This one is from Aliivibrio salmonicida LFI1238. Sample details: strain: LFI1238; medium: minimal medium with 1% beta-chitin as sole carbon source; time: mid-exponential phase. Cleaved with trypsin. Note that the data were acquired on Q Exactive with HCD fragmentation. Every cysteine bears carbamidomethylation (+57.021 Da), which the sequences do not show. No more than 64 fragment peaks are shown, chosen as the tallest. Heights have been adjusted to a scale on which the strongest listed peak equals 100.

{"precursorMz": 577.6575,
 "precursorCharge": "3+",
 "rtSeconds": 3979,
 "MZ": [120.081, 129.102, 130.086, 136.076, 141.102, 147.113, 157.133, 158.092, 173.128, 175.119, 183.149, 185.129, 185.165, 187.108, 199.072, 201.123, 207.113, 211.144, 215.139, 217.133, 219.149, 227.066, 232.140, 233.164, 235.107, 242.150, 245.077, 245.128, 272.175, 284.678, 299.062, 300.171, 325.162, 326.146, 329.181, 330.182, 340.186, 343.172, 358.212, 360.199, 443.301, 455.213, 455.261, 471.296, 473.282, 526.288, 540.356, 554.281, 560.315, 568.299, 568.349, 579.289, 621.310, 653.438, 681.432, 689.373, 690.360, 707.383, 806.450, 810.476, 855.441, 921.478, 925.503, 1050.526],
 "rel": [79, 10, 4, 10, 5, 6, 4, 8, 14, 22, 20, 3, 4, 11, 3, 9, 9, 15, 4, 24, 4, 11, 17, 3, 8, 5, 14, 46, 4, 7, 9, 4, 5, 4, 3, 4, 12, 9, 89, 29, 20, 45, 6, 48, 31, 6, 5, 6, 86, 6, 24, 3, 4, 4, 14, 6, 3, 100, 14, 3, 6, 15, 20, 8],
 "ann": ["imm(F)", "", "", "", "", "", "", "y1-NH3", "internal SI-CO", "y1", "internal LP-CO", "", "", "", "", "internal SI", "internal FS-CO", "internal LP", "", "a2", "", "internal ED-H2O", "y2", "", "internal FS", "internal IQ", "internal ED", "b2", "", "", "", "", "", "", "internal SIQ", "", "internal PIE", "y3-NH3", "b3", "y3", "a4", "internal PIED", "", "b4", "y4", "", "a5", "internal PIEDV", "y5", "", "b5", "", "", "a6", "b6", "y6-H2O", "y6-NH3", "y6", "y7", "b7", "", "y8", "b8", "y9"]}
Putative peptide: PFLLPIEDVFSIQGR
Confidence in the match: 90%
Calculated mass: 1729.9403 Da | Precursor mass error: +6.0 ppm | Share of listed intensity explained: 86% | Bond coverage: 13 of 14 | Protein match: Elongation factor Tu (tuf, B6ENS0) | Specificity: one end was not made by the enzyme